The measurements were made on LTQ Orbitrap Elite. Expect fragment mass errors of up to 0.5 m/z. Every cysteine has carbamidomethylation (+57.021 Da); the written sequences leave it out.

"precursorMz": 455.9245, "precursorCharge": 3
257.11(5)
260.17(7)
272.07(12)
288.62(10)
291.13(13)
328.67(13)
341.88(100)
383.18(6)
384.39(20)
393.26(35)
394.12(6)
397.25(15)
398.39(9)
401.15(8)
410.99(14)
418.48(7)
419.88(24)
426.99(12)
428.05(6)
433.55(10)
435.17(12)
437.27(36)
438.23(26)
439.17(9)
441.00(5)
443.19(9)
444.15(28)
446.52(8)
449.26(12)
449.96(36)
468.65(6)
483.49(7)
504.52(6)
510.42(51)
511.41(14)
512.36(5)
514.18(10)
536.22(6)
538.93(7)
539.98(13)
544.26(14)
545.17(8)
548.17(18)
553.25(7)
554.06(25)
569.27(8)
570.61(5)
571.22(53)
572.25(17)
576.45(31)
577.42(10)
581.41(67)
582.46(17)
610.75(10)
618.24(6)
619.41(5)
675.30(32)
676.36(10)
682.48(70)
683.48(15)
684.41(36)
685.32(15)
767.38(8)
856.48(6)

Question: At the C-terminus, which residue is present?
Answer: Lysine (K).

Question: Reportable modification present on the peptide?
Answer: Yes, this peptide carries ammonia loss on the N-terminus.

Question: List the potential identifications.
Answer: (-nh3)-CKELGITALHIK [99%]

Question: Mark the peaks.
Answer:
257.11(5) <n/a>
260.17(7) <y2+>
272.07(12) <b2+>
288.62(10) <n/a>
291.13(13) <n/a>
328.67(13) <n/a>
341.88(100) <y6++>
383.18(6) <b3-H2O+>
384.39(20) <b7-H2O++>
393.26(35) <b7++>
394.12(6) <n/a>
397.25(15) <y3+>
398.39(9) <n/a>
401.15(8) <b3+>
410.99(14) <n/a>
418.48(7) <n/a>
419.88(24) <b8-H2O++>
426.99(12) <y8++>
428.05(6) <n/a>
433.55(10) <n/a>
435.17(12) <n/a>
437.27(36) <n/a>
438.23(26) <n/a>
439.17(9) <n/a>
441.00(5) <n/a>
443.19(9) <n/a>
444.15(28) <n/a>
446.52(8) <n/a>
449.26(12) <n/a>
449.96(36) <p-H2O+++>
468.65(6) <n/a>
483.49(7) <y9++>
504.52(6) <n/a>
510.42(51) <y4+>
511.41(14) <y4+ isotope>
512.36(5) <n/a>
514.18(10) <b4+>
536.22(6) <n/a>
538.93(7) <y10-H2O++>
539.98(13) <n/a>
544.26(14) <n/a>
545.17(8) <n/a>
548.17(18) <y10++>
553.25(7) <b5-H2O+>
554.06(25) <b10++>
569.27(8) <n/a>
570.61(5) <n/a>
571.22(53) <b5+>
572.25(17) <b5+ isotope>
576.45(31) <n/a>
577.42(10) <n/a>
581.41(67) <y5+>
582.46(17) <y5+ isotope>
610.75(10) <n/a>
618.24(6) <n/a>
619.41(5) <n/a>
675.30(32) <n/a>
676.36(10) <n/a>
682.48(70) <y6+>
683.48(15) <y6+ isotope>
684.41(36) <b6+>
685.32(15) <b6+ isotope>
767.38(8) <b7-H2O+>
856.48(6) <b8+>

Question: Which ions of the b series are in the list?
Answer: b2, b3, b4, b5, b6, b7, b8 and b10.

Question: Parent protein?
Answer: Small ribosomal subunit protein uS11 (Rps14, P62264), residues 85 to 96.

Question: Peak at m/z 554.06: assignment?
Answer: m/z 554.06 is b10++: the first 10 residues (CKELGITALH), charge 2+.

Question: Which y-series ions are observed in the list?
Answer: y2, y3, y4, y5, y6, y8, y9 and y10.